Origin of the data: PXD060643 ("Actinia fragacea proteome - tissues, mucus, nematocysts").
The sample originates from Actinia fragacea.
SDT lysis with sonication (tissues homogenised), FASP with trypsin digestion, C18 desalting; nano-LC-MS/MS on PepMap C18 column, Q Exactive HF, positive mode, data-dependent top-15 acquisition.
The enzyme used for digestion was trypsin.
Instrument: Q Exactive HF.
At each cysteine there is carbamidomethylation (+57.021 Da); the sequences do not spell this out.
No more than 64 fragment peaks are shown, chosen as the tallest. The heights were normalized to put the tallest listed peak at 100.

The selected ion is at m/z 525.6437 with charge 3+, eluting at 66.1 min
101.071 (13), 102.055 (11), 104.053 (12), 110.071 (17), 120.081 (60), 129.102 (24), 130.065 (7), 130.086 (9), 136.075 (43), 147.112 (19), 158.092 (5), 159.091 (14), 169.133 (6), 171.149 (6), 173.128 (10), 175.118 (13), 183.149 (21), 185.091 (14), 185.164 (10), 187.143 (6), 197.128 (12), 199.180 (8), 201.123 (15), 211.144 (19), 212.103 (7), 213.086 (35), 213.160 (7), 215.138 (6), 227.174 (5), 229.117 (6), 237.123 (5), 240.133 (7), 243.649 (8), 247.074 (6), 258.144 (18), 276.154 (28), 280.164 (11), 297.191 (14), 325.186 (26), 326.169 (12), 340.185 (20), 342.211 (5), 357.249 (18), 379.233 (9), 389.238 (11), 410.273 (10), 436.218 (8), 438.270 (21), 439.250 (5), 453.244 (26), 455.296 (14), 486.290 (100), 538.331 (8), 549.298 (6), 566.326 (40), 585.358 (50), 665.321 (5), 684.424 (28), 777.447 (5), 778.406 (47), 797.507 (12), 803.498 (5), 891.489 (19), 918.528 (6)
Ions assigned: imm. Q (101.071), imm. E (102.055), y1-H2O (129.102), y1-NH3 (130.086), y1 (147.112), int. VP-CO (169.133), a2 (183.149), int. PD-CO (185.091), int. LV-CO (185.164), int. VP (197.128), int. DL-CO (201.123), b2 (211.144), int. PGG (212.103), int. PD (213.086), int. LV (213.160), int. DL (229.117), y4++ (243.649), y2-H2O (258.144), y2 (276.154), a4 (297.191), b4 (325.186), int. PDL (326.169), int. PIE (340.185), y3 (389.238), a5 (410.273), b5 (438.270), int. VPIE (439.250), int. PGGIQ (453.244), y4 (486.290), a6 (538.331), b6-NH3 (549.298), b6 (566.326), y5 (585.358), y6 (684.424), b8 (778.406), y7 (797.507), b9 (891.489)
Candidate: LPGGIQPDLVVPIEK [99%]
Formula: C73H123N17O21 | Calculated mass: 1573.9079 Da | Precursor error: +0.8 ppm | Intensity explained: 70% | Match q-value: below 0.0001 | Protein match: Uncharacterized protein LOC116294985 (LOC116294985, A0A6P8I0Y9) | Order not shown by the fragments: L1-P2, P7-D8